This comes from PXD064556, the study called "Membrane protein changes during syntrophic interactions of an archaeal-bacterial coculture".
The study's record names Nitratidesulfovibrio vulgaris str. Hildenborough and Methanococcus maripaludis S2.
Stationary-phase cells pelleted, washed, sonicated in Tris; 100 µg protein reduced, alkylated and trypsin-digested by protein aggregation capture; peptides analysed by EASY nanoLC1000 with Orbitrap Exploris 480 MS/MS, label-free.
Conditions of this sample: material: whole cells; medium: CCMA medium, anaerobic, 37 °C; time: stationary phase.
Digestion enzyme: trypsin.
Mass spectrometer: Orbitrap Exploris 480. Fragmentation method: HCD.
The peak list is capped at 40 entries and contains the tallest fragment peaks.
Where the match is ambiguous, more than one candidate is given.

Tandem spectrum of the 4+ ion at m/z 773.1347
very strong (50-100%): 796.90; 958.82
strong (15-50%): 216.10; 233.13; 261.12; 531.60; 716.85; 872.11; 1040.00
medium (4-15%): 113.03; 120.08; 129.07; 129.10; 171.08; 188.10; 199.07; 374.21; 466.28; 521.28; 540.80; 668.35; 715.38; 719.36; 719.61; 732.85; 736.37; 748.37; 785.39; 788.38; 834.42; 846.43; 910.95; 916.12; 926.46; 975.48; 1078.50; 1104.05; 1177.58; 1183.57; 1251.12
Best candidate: TNPYIFFKEEEVPGGWDRDITEYRK
P(correct): 0.99
Mods: none
Chemical formula: C142H205N35O43
Explained intensity: 85%
Cleavages seen: 14 of 24
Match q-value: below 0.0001
Protein match: Sulfite reductase, dissimilatory-type subunit alpha (dsvA, P45574)
Protein positions: 409-433
Organism: Nitratidesulfovibrio vulgaris
Order taken from the database: T1-N2, G14-D17, R18-E22, Y23-K25
Annotation: {"imm F": 120.08, "y1-H2O": 129.10, "a2": 188.10, "b2-NH3": 199.07, "b2": 216.10, "internal PY-CO": 233.13, "internal PY": 261.12, "internal PYI": 374.21, "y3": 466.28, "internal PYIF": 521.28, "y13+++": 531.60, "y8++": 540.80, "internal PYIFF": 668.35, "y23++++": 719.36, "y23++++ iso1": 719.61, "b6": 736.37, "y12++": 748.37, "y19+++": 785.39, "y13-NH3++": 788.38, "y13++": 796.90, "y20+++": 834.42, "y14++": 846.43, "y21+++": 872.11, "y15++": 910.95, "y22+++": 926.46, "y23+++": 958.82, "y16++": 975.48, "y17++": 1040.00, "y18++": 1104.05, "y19++": 1177.58, "y20++": 1251.12}